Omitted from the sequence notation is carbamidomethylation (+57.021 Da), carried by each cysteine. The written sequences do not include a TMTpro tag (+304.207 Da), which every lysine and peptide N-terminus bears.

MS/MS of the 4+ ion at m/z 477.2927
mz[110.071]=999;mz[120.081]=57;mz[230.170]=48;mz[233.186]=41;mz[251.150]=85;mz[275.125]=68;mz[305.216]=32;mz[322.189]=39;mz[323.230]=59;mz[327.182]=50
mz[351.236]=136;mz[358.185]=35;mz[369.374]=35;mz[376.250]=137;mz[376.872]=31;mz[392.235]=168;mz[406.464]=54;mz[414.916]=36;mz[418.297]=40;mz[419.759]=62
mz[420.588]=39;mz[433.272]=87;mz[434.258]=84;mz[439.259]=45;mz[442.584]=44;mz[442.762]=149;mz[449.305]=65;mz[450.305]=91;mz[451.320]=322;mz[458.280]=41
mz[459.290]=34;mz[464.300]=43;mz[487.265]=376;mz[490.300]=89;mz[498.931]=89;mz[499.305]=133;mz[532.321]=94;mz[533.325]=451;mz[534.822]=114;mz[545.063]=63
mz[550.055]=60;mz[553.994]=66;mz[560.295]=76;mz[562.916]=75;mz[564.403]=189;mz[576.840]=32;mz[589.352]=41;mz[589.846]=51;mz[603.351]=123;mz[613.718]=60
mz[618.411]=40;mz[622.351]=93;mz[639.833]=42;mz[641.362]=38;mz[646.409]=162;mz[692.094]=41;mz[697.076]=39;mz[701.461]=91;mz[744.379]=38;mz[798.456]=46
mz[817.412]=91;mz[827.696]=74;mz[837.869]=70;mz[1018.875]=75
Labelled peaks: 451.32 = y1 +K; 564.40 = y2 +L; 701.46 = y3 +H; 351.24 = y3(2+); 419.76 = y4(2+) +H; 418.30 = b1 +L; 533.33 = b2 +D; 646.41 = b3 +I; 392.24 = b4(2+) +H; 442.76 = b5(2+) +T; 499.31 = b6(2+) +L; 534.82 = b7(2+) +A; 603.35 = b8(2+) +H; 490.30 = b6-H2O(2+); 618.41 = a3; 251.15 = int(IH); 275.13 = int(HH); 322.19 = int(LAH); 110.07 = H immonium; 305.22 = whole tag
Peptide: LDIHTLAHHLK - 99%
Calculated mass: 1905.1445 Da
Explained intensity: 55%
Bond coverage: 10 of 10
Species: Homo sapiens
Residues whose order the peaks leave open: none

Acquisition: Sample organism: Homo sapiens. Experimental condition: run type: fraction series; material: spinal cord tissue; extract: high-pH reversed-phase peptide fraction; fraction: 28. Digestion: trypsin. Instrument and fragmentation method: Orbitrap Astral, HCD.